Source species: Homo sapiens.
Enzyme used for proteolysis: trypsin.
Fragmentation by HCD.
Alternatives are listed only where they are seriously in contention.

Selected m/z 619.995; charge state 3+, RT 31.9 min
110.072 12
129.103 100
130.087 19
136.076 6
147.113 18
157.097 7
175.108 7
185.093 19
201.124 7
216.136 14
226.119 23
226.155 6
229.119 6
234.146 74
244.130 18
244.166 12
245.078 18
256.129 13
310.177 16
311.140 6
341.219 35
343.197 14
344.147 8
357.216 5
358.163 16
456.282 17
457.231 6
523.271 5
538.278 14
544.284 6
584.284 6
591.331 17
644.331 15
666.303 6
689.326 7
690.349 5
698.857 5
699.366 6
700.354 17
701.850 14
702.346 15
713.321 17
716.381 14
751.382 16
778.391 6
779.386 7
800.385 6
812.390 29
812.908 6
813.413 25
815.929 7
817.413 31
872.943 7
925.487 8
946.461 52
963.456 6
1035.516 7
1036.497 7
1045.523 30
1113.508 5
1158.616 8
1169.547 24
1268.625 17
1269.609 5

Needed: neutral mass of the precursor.
1856.963 Da, the result of (m/z minus 1.00728) times 3.

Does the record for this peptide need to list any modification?
Yes: deamidation on N5.

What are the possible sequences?
  IDKVN[Deamidated]EIVETNRPDSK (strong, 90%)

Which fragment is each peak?
y1 147.113 | y2 234.146 | y6 716.381 | y7 817.413 | y8 946.461 | y9 1045.523 | y9++ 523.271 | y10 1158.616 | y11++ 644.331 | y12++ 701.850 | y13++ 751.382 | y15++ 872.943 | b2 229.119 | b3 357.216 | b4 456.282 | b6 700.354 | b14++ 812.908 | y1-H2O 129.103 | y1-NH3 130.087 | y2-H2O 216.136 | y7-NH3 800.385 | a2 201.124 | internal DKV 343.197 | internal VN[Deamidated]E 344.147 | internal N[Deamidated]EI 358.163 | internal VN[Deamidated]EI 457.231 | y12++ 13C 702.346

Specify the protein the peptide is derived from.
26S proteasome non-ATPase regulatory subunit 6 (PSMD6, Q15008), residues 347 to 362.

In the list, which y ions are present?
y1, y2, y6, y7, y8, y9, y10, y11, y12, y13 and y15.